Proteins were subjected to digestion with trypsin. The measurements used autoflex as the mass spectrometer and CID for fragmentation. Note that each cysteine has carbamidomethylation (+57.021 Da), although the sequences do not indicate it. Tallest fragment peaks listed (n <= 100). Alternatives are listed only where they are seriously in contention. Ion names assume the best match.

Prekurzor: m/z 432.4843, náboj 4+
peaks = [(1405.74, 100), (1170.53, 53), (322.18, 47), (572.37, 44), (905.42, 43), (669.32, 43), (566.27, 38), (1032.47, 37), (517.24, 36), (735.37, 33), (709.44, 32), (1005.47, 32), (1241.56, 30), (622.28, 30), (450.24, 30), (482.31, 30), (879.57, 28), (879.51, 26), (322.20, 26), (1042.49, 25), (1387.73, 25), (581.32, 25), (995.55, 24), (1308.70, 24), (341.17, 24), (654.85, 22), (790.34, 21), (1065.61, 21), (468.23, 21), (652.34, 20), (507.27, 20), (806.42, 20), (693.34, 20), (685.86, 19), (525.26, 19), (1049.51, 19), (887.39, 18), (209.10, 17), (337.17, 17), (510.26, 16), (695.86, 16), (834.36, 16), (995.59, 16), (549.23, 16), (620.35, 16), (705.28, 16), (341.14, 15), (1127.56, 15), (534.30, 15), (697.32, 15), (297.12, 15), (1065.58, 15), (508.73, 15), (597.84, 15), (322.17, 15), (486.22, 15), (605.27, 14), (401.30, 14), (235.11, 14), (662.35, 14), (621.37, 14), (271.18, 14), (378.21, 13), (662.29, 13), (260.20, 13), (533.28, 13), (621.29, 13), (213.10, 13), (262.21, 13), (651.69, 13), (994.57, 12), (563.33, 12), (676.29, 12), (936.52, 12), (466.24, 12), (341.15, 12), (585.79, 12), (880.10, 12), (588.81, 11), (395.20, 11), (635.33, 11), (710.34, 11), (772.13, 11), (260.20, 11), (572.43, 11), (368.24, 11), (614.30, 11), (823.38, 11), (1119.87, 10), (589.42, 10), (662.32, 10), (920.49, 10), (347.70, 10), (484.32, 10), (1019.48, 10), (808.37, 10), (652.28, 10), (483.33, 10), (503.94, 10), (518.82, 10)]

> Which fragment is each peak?
260.20 y2 +LK, 572.37 y5 +AQL, 709.44 y6 +H, 994.57 y9 +DGL, 1065.61 y10 +A, 597.84 y11++ +E, 1308.70 y12 +N, 654.85 y12++, 1405.74 y13 +P, 322.18 b3 +IAH, 533.28 b5 +PN, 662.32 b6 +E, 905.42 b9 +ADG, 483.33 y4-H2O, 484.32 y4-NH3, 588.81 y11-H2O++, 1387.73 y13-H2O, 887.39 b9-H2O, 669.32 b13-NH3++, 341.15 internal PNE

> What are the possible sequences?
1. IAHPNEADGLHAQLLK, confident, 99%